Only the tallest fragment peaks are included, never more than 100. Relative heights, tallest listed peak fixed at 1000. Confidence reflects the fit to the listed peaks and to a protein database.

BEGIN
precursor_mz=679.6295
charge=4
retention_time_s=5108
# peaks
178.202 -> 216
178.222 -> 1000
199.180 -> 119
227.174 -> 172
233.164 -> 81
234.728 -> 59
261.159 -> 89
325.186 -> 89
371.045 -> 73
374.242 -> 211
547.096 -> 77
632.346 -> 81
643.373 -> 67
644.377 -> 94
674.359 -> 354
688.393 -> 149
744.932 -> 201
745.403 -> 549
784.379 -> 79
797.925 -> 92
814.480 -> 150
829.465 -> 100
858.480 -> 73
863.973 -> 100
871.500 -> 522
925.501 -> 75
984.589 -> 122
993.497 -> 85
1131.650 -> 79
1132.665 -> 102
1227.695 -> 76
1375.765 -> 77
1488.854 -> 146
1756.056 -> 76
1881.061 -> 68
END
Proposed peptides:
* IPLNPYLNLHSLLPASNLAGK(+114.04)EAR (0.90)
Formula: C122H199N35O35 | Error: +0.8 ppm | Intensity explained: 32% | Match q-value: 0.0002 | Protein: Isoform 2 of Ribonucleoprotein PTB-binding 1 (RAVER1, Q8IY67-2) | Protein positions: 504-527 | Precursor neutral mass: 2714.489 Da
Peak annotations: PLN internal = 325.186; y5+ = 674.359; b12++ = 688.393; b13++ = 744.932; y6+ = 745.403; y7+ = 858.480; b16-NH3++ = 863.973; b8+ = 925.501; b12+ = 1375.765; b13+ = 1488.854

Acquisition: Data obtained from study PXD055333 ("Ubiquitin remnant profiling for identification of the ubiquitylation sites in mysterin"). The sample comes from Homo sapiens. Sample details: strain: HEK293T; material: cells; genotype: mysterin RZ finger mutant (H4509A) overexpression; extract: K-ε-GG ubiquitin remnant peptide enrichment. Proteins were subjected to digestion with trypsin. Spectra were acquired by HCD fragmentation; the instrument was Orbitrap Fusion Lumos.